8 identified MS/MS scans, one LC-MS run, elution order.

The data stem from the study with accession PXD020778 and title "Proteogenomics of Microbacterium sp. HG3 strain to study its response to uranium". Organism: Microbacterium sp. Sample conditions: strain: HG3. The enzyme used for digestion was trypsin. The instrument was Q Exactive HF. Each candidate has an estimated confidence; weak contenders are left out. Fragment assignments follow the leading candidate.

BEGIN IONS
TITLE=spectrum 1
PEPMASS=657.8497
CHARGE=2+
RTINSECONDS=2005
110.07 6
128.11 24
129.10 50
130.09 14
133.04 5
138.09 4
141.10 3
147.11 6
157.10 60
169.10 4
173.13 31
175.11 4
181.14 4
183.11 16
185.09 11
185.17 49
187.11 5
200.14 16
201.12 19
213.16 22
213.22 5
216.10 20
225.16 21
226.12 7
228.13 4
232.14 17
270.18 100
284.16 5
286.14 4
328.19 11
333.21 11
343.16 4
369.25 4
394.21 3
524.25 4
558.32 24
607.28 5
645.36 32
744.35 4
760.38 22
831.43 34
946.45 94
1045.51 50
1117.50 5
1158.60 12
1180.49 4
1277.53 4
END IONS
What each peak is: 129.10 (a2), 130.09 (y1-NH3), 147.11 (y1), 157.10 (b2), 169.10 (int SV-H2O), 185.09 (int SP), 185.17 (int VL-CO), 187.11 (int SV), 213.16 (int VL), 216.10 (int QS), 226.12 (int PQ), 270.18 (b3), 286.14 (int VDA), 328.19 (int LVD), 333.21 (y3), 369.25 (b4), 558.32 (y5), 645.36 (y6), 760.38 (y7), 831.43 (y8), 946.45 (y9), 1045.51 (y10), 1158.60 (y11)
Interpretation: GVLVDADSPQSVK - 99%
Cleavages seen: 9 of 12

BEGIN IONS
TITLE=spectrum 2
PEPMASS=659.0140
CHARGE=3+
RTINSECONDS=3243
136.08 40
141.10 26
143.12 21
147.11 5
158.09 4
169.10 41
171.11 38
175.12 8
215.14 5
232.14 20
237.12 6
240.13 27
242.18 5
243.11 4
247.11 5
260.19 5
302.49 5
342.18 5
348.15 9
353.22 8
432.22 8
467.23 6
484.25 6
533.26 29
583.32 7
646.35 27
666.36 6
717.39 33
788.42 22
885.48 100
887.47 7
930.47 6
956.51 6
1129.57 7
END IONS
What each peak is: 136.08 (imm(Y)), 141.10 (int AP-CO), 143.12 (a2), 158.09 (y1-NH3), 169.10 (int AP), 171.11 (b2), 175.12 (y1), 215.14 (int LT), 232.14 (y2), 240.13 (int AAP), 243.11 (int ANG), 342.18 (int NGAV), 353.22 (int PAAL), 432.22 (y4), 467.23 (b6-NH3), 484.25 (b6), 533.26 (y5), 583.32 (b7), 646.35 (y6), 666.36 (b8-H2O), 717.39 (y7), 788.42 (y8), 885.48 (y9), 930.47 (b10-H2O), 956.51 (y10)
Interpretation: VAANGAVTYTAAPAALTAEGR - 99%
Cleavages seen: 12 of 20

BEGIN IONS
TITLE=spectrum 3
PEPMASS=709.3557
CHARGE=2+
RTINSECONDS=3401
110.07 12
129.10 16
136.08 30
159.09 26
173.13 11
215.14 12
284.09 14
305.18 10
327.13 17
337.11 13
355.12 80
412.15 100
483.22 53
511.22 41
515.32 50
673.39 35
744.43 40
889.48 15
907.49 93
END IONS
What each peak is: 129.10 (y1-H2O), 136.08 (imm(Y)), 284.09 (b3), 305.18 (y3), 327.13 (a4), 337.11 (b4-H2O), 355.12 (b4), 412.15 (b5), 483.22 (a6), 511.22 (b6), 515.32 (y5), 673.39 (y7), 744.43 (y8), 889.48 (y9-H2O), 907.49 (y9)
Interpretation: (-17.03)-QDGAGVYAGTPIGTK - 90%
Cleavages seen: 8 of 14

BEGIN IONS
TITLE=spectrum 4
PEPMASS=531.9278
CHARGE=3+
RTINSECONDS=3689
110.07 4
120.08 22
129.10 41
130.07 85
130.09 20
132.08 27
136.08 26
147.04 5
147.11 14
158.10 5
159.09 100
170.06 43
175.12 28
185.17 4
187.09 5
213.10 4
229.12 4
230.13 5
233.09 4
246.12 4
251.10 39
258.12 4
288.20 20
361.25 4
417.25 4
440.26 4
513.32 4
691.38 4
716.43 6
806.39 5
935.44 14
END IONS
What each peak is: 129.10 (y1-H2O), 130.09 (y1-NH3), 147.11 (y1), 159.09 (imm(W)), 230.13 (a2), 258.12 (b2), 361.25 (y3), 691.38 (y6), 935.44 (y8)
Interpretation: WASWKEDSGWTIK - 90%
Cleavages seen: 5 of 12

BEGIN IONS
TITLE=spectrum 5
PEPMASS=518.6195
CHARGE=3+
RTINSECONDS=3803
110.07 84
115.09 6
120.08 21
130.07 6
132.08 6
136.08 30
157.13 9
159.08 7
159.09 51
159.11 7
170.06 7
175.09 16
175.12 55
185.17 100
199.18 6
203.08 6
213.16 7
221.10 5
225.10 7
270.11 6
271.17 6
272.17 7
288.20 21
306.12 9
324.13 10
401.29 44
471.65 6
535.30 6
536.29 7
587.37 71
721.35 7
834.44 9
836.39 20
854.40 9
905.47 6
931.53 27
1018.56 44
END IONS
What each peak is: 110.07 (imm(H)), 159.09 (imm(W)), 175.12 (y1), 185.17 (a2), 213.16 (b2), 225.10 (int HS), 271.17 (y2-NH3), 288.20 (y2), 306.12 (int GEH-H2O), 324.13 (int GEH), 401.29 (y3), 536.29 (b5), 587.37 (y4), 836.39 (b9-H2O), 854.40 (b9), 931.53 (y8), 1018.56 (y9)
Interpretation: LVGEHSGSSIWLLR - 99%
Cleavages seen: 8 of 13

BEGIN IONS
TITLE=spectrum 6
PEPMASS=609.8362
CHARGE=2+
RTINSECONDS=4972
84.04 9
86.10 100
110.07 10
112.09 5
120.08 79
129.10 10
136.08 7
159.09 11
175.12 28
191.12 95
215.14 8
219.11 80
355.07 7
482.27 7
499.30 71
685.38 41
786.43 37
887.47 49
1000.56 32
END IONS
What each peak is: 86.10 (imm(L/I)), 112.09 (imm(R-NH3)), 120.08 (imm(F)), 159.09 (imm(W)), 175.12 (y1), 191.12 (a2), 215.14 (int LT), 219.11 (b2), 482.27 (y4-NH3), 499.30 (y4), 685.38 (y5), 786.43 (y6), 887.47 (y7), 1000.56 (y8)
Interpretation: AFLTTWPLNR - 99%
Cleavages seen: 6 of 9

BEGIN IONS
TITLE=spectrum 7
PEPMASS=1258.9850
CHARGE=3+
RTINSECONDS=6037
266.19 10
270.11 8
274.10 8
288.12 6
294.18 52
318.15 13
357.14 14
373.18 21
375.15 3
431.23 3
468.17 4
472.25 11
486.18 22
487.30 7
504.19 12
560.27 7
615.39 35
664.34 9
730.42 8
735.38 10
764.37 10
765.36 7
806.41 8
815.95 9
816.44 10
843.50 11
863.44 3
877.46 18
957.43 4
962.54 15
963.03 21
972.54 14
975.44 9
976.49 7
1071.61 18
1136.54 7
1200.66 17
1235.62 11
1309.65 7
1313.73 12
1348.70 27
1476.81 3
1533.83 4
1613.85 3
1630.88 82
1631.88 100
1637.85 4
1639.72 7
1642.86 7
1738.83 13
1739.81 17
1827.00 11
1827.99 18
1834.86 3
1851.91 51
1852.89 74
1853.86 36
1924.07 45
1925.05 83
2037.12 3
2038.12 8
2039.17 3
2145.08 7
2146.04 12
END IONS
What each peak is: 270.11 (int EGT-H2O), 274.10 (b3), 288.12 (int EGT), 294.18 (int PPV), 318.15 (int PGY), 357.14 (b4-H2O), 373.18 (int PFQ), 375.15 (b4), 431.23 (int PGYL), 472.25 (int PFQV), 486.18 (b5-H2O), 487.30 (y4), 504.19 (b5), 560.27 (int PGYLE), 615.39 (y5), 730.42 (y6), 815.95 (y14 2+), 816.44 (y14 2+ isotope), 843.50 (y7), 957.43 (b9-H2O), 962.54 (y17 2+), 963.03 (y17 2+ isotope), 972.54 (y8), 975.44 (b9), 1071.61 (y9), 1200.66 (y10), 1313.73 (y11), 1476.81 (y12), 1533.83 (y13), 1613.85 (y14-NH3), 1630.88 (y14), 1631.88 (y14 isotope), 1639.72 (b17), 1738.83 (b18), 1827.00 (y16), 1827.99 (y16 isotope), 1834.86 (b19-NH3), 1851.91 (b19), 1924.07 (y17), 2037.12 (y18), 2038.12 (y18 isotope), 2145.08 (b22)
Interpretation: SEGTEPFQVAAAGGHAEVLPPVPGYLEVELDKLQAR - 99%
Cleavages seen: 19 of 35

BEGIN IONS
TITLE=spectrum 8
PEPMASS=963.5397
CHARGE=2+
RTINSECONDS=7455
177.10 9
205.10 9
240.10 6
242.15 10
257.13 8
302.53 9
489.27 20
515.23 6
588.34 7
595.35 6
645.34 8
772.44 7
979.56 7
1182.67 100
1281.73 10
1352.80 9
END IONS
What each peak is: 177.10 (a2), 205.10 (b2), 242.15 (int IQ), 257.13 (int QQ), 489.27 (y5), 588.34 (y6), 595.35 (int PEALAL), 645.34 (b6), 772.44 (y8), 1182.67 (y12), 1281.73 (y13), 1352.80 (y14)
Interpretation: GFIQQAVPEALALVGLDGK - 90%
Cleavages seen: 7 of 18